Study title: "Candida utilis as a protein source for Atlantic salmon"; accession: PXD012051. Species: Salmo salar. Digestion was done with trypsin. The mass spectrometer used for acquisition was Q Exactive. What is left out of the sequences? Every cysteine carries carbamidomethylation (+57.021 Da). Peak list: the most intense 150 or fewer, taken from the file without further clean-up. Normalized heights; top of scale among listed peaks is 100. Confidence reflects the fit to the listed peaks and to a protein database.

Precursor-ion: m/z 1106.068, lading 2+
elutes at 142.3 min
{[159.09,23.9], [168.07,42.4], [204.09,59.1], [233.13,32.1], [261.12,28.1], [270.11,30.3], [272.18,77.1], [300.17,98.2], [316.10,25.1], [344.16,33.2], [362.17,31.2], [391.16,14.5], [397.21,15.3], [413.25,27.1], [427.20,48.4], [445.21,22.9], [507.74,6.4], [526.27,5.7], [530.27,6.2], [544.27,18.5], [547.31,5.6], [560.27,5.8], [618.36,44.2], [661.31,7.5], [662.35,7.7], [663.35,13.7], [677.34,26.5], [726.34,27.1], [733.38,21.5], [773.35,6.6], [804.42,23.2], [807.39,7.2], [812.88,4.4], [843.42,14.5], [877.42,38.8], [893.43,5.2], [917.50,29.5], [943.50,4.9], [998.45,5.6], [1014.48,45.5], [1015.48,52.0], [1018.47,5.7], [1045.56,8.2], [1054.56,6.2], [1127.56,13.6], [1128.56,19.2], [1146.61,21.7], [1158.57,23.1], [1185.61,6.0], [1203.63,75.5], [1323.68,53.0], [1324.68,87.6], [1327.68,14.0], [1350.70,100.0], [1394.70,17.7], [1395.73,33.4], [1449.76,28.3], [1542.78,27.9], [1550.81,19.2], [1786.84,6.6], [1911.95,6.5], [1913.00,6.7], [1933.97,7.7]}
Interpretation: (fo)-SLAPYTTVFGTQLADATATVR (confidence 70%) or S(fo)LAPYTTVFGTQLADATATVR (confidence 15%) or something unlisted (confidence 15%)
These differ only in where the modification sits.
Annotated peaks for the first candidate:
mz,ion
547.31,y(5)
618.36,y(6)
733.38,y(7)
804.42,y(8)
917.50,y(9)
1045.56,y(10)
1146.61,y(11)
1203.63,y(12)
1350.70,y(13)
1449.76,y(14)
1550.81,y(15)
1911.95,y(18)
397.21,b(4)
560.27,b(5)
661.31,b(6)
1185.61,y(12)-H2O
843.42,b(8)-H2O
344.16,PYT-H2O internal
362.17,PYT internal